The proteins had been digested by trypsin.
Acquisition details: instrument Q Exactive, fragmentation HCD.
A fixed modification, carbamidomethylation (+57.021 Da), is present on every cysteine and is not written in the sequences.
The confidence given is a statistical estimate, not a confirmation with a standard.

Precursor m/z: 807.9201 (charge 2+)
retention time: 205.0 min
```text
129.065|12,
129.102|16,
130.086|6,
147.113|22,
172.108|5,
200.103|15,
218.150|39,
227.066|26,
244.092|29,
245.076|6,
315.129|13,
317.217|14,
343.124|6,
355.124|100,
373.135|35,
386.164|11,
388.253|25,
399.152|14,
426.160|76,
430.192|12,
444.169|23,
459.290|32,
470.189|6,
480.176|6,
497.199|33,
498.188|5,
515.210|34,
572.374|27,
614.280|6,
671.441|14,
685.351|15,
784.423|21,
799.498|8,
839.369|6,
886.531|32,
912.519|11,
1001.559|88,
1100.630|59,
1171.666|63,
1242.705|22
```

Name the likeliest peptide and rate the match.
EDQAAVDSQVIAAVAK
Certainty: 0.99
Could also be: none

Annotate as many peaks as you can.
129.102 y1-H2O, 130.086 y1-NH3, 147.113 y1, 172.108 internal-QA-CO, 200.103 internal-QA, 218.150 y2, 227.066 b2-H2O, 244.092 internal-DQ, 245.076 b2, 315.129 internal-DQA, 317.217 y3, 355.124 b3-H2O, 373.135 b3, 386.164 internal-DQAA, 388.253 y4, 426.160 b4-H2O, 430.192 internal-VDSQ, 444.169 b4, 459.290 y5, 497.199 b5-H2O, 498.188 b5-NH3, 515.210 b5, 572.374 y6, 614.280 b6, 671.441 y7, 799.498 y8, 886.531 y9, 1001.559 y10, 1100.630 y11, 1171.666 y12, 1242.705 y13

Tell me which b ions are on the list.
b2, b3, b4, b5 and b6.